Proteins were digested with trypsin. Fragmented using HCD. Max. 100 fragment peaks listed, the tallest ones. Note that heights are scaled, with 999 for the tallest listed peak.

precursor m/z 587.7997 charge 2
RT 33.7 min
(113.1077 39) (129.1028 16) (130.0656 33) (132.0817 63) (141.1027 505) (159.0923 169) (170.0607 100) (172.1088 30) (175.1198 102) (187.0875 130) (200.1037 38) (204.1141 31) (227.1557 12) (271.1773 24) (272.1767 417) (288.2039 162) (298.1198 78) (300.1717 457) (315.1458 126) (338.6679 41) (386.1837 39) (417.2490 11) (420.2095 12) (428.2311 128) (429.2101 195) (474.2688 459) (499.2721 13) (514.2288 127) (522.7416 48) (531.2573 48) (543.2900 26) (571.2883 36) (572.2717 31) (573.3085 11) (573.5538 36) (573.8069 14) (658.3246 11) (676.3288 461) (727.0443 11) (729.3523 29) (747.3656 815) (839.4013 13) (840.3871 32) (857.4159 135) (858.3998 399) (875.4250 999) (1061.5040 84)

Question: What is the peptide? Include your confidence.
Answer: IWQASN[Deamidated]GELR - 0.99

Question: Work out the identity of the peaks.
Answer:
y(8) 875.4250
y(7) 747.3656
y(6) 676.3288
y(4) 474.2688
b(2) 300.1717
a(2) 272.1767
y(8)-17 858.3998
y(8)-18^2+ 429.2101
immonium W 159.0923
y(2) 288.2039
y(8)-18 857.4159
b(3) 428.2311
internal WQ 315.1458
y(1) 175.1198
y(9) 1061.5040
y(9)-17^2+ 522.7416
y(9)^2+ 531.2573
y(6)^2+ 338.6679
internal WQA 386.1837
internal QA 200.1037
y(5)-18 571.2883
y(5)-17 572.2717
internal QA-28 172.1088
y(7)-18 729.3523
y(2)-17 271.1773
b(4) 499.2721
y(6)-18 658.3246
y(3) 417.2490

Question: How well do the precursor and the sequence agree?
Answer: The mass error is +6.0 ppm, as the calculated m/z is 587.7962.

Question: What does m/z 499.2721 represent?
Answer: The ion b(4) accounts for m/z 499.2721: the first 4 residues (IWQA), charge 1+.

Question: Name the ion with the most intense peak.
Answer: At m/z 875.4250: y(8), corresponding to the last 8 residues (QASNGELR), charge 1+.

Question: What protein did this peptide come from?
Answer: Proteasomal ATPase-associated factor 1 (PAAF1, Q9BRP4), residues 118 to 127.